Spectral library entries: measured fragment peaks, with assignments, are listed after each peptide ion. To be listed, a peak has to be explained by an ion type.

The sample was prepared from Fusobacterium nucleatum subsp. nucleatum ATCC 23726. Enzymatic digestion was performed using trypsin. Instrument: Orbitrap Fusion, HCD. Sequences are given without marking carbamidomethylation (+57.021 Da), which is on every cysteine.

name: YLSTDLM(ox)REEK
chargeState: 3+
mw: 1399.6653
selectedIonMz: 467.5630
msms:
- {moz: 129.102, i: 19, annotation: "y1-H2O"}
- {moz: 130.086, i: 11, annotation: "y1-NH3"}
- {moz: 136.075, i: 100, annotation: "Imm-Y"}
- {moz: 147.112, i: 16, annotation: "y1"}
- {moz: 161.092, i: 8, annotation: "internal ST-CO"}
- {moz: 171.077, i: 6, annotation: "internal ST-H2O"}
- {moz: 189.087, i: 6, annotation: "internal ST"}
- {moz: 201.123, i: 6, annotation: "internal LS"}
- {moz: 249.161, i: 39, annotation: "a2"}
- {moz: 258.146, i: 7, annotation: "y2-H2O"}
- {moz: 276.157, i: 7, annotation: "y2"}
- {moz: 286.104, i: 6, annotation: "internal STD-H2O"}
- {moz: 304.114, i: 7, annotation: "internal STD"}
- {moz: 379.215, i: 6, annotation: "y6-CH4SO²⁺"}
- {moz: 411.215, i: 6, annotation: "y6²⁺"}
- {moz: 487.253, i: 7, annotation: "y8-CH4SO²⁺"}
- {moz: 519.254, i: 5, annotation: "y8²⁺"}
- {moz: 530.772, i: 17, annotation: "y9-CH4SO²⁺"}
- {moz: 562.768, i: 14, annotation: "y9²⁺"}
- {moz: 644.341, i: 9, annotation: "y5-CH4SO"}
- {moz: 821.413, i: 5, annotation: "y6"}
- {moz: 872.455, i: 14, annotation: "y7-CH4SO"}
- {moz: 936.453, i: 7, annotation: "y7"}
- {moz: 996.490, i: 5, annotation: "b8"}
Match confidence: 99%